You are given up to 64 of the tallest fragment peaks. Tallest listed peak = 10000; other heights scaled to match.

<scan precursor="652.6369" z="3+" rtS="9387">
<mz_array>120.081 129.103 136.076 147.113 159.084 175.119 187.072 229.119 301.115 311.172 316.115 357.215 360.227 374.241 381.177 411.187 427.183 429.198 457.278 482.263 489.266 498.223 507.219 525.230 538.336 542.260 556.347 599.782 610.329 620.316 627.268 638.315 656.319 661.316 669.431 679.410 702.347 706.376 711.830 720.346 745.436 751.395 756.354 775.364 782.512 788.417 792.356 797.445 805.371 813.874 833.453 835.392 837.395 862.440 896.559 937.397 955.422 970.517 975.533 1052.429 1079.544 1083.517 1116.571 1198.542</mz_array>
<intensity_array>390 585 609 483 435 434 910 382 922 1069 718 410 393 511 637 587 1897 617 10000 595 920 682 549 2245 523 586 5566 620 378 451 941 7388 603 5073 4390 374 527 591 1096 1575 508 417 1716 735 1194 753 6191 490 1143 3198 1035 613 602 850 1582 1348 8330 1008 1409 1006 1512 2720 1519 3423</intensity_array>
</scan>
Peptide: ESLDAELDKYMGDDNIK, probability 99%
Elemental formula: C82H130N20O33S
Monoisotopic mass: 1954.8830 Da
Precursor mass error: +3.0 ppm
Cleavages seen: 11 of 16
Source protein: Fop carboxy-terminal duplication domain protein (BN1205_054360, B9QHN7)
Taxon: Toxoplasma gondii
Precursor neutral mass: 1954.889 Da
Order taken from the database: E1-L3, A5-E6, G12-D13, N15-I16
Peaks accounted for:
y(1): 147.113
y(3): 374.241
y(4): 489.266
y(6): 661.316
y(7): 792.356
y(8): 955.422
y(9): 1083.517
y(9)^2: 542.260
y(10): 1198.542
y(10)^2: 599.782
y(11)^2: 656.319
y(13)^2: 756.354
y(14)^2: 813.874
y(1)-H2O: 129.103
y(3)-NH3: 357.215
y(12)-H2O^2: 711.830
b(4)-H2O: 427.183
b(5)-H2O: 498.223
b(6)-H2O: 627.268
internal DA: 187.072
internal LD: 229.119
internal DAE: 316.115
internal LDAE: 429.198
immonium Y: 136.076

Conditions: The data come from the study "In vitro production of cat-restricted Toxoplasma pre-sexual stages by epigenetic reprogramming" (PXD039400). Organisms in this study: Homo sapiens and Toxoplasma gondii RH. Sample conditions: strain: RH AP2XII-1 mAID / AP2XI-2 mAID; material: infected human foreskin fibroblast cells; genotype: AP2XII-1 and AP2XI-2 conditional double knockdown (auxin-inducible degron); treatment: indole-3-acetic acid (AP2 depletion); time: 48 h; medium: DMEM with 10% fetal bovine serum. Enzyme: trypsin. Instrument for these spectra: Q Exactive HF.